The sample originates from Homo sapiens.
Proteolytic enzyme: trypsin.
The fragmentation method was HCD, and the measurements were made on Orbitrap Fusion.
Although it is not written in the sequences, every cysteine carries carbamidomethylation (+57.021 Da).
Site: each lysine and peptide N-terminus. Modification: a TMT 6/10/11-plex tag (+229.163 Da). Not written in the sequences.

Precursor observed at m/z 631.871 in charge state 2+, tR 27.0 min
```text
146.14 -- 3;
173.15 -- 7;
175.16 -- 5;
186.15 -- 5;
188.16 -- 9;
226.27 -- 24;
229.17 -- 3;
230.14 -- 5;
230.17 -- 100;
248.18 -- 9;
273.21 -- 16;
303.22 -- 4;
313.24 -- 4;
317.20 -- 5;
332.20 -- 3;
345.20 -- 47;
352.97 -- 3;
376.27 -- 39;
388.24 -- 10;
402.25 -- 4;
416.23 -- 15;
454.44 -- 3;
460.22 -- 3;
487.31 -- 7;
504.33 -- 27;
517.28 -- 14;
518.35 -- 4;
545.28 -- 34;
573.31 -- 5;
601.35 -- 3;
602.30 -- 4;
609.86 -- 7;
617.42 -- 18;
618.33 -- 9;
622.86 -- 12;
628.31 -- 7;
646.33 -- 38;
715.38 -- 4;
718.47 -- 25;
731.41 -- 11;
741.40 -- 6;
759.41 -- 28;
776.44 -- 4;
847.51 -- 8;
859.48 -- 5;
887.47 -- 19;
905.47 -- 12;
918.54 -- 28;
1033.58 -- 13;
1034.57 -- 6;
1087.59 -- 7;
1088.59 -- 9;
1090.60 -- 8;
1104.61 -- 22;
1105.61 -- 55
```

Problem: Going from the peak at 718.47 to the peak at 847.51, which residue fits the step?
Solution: The match is glutamate (E): gap 129.04, residue mass 129.04.

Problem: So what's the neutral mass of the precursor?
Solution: Neutral mass: 1261.727 Da; formula: (m/z − 1.00728) × 2.

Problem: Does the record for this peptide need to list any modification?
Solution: Nope.

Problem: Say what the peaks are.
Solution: 376.27 [y1 +K] | 504.33 [y2 +Q] | 617.42 [y3 +L] | 718.47 [y4 +T] | 847.51 [y5 +E] | 918.54 [y6 +A] | 345.20 [b1 +D] | 416.23 [b2 +A] | 545.28 [b3 +E] | 646.33 [b4 +T] | 759.41 [b5 +L] | 887.47 [b6 +Q] | 487.31 [y2-NH3] | 628.31 [b4-H2O] | 741.40 [b5-H2O] | 317.20 [a1] | 388.24 [a2] | 517.28 [a3] | 618.33 [a4] | 731.41 [a5] | 859.48 [a6] | 622.86 [p-H2O^2] | 230.17 [cleaved tag]

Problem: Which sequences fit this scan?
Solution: DAETLQK
Reliability: 99%